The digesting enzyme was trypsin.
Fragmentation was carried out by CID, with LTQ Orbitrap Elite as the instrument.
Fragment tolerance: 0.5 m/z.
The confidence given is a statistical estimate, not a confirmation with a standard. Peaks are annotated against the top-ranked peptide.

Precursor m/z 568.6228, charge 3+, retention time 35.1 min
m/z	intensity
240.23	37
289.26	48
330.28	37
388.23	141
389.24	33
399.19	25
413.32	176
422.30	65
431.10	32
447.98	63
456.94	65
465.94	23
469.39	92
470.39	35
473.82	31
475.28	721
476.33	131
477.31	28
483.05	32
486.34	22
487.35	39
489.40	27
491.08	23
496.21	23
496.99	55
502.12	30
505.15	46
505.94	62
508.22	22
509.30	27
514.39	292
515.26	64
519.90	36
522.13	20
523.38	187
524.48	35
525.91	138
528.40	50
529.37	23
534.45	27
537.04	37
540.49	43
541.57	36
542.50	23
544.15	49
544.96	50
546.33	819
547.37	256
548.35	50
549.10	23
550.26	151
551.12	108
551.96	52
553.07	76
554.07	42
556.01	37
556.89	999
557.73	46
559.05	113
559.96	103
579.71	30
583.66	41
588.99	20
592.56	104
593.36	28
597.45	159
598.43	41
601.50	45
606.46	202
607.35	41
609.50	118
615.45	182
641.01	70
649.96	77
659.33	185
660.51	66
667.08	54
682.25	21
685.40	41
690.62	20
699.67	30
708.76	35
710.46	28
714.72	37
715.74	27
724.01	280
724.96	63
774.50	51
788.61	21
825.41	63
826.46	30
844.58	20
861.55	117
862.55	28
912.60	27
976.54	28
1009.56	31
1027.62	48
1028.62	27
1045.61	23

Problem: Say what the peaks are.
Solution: [(289.26, "y2"), (388.23, "y3"), (475.28, "y4"), (546.33, "y5"), (774.50, "y7"), (861.55, "y8"), (976.54, "y9"), (609.50, "y11(2+)"), (724.01, "y13(2+)"), (525.91, "y14(3+)"), (523.38, "b9(2+)"), (413.32, "b7-18(2+)"), (514.39, "b9-18(2+)"), (606.46, "b11-18(2+)"), (615.45, "b11(2+) or b5"), (389.24, "y3 13C"), (476.33, "y4 13C"), (547.37, "y5 13C"), (862.55, "y8 13C")]

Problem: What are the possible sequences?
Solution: EKNDKLDSDLASVNR
Est. probability: 99%
Runners-up: none in contention

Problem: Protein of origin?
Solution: Protein of uncharacterized function (DUF3186) (SAMEA1402366_00493, A0AB74QZC5), residues 55 to 69; number of other genes with the same peptide: 3.

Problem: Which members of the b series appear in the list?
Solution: b9.

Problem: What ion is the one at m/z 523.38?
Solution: The peak at m/z 523.38 is assigned to b9(2+), which represents the first 9 residues (EKNDKLDSD), charge 2+.